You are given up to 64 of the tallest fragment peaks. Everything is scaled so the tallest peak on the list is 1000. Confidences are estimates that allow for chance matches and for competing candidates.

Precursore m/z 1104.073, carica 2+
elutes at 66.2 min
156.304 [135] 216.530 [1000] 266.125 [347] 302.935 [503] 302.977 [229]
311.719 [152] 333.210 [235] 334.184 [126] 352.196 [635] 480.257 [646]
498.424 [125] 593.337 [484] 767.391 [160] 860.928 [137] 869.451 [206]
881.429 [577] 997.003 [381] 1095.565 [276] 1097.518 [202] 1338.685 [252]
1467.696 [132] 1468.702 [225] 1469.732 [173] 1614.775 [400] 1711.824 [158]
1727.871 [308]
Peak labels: 333.210 is y3 +SVK, 767.391 is y7, 881.429 is y8 +N, 1097.518 is y10 +TD, 1338.685 is y12 +KL, 1614.775 is y14 +FE, 997.003 is y17²⁺ +HQI, 352.196 is b3 +TLH, 480.257 is b4 +Q, 593.337 is b5 +I, 869.451 is b7 +FE, 1727.871 is b15, 334.184 is b3-H2O, 1095.565 is prec-NH3²⁺, 266.125 is int. HQ
Rank 1: TLHQIFEKLTDNGTEFSVK
Assignment confidence: 0.99
Intensity explained: 64%; Protein's organism: Homo sapiens; Neutral mass: 2206.131 Da; Residues whose order the peaks leave open: T1-L2, F6-E7, K8-L9, T10-D11, G13-E15, S17-K19

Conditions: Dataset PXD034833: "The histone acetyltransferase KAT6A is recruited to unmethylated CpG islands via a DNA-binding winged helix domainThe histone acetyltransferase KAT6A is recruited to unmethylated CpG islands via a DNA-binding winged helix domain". The sample was sourced from Homo sapiens. Experimental condition: strain: HEK293; material: cells; extract: FLAG immunoprecipitation. Digestion was done with trypsin. The fragmentation method was HCD, and the measurements were made on Q Exactive HF.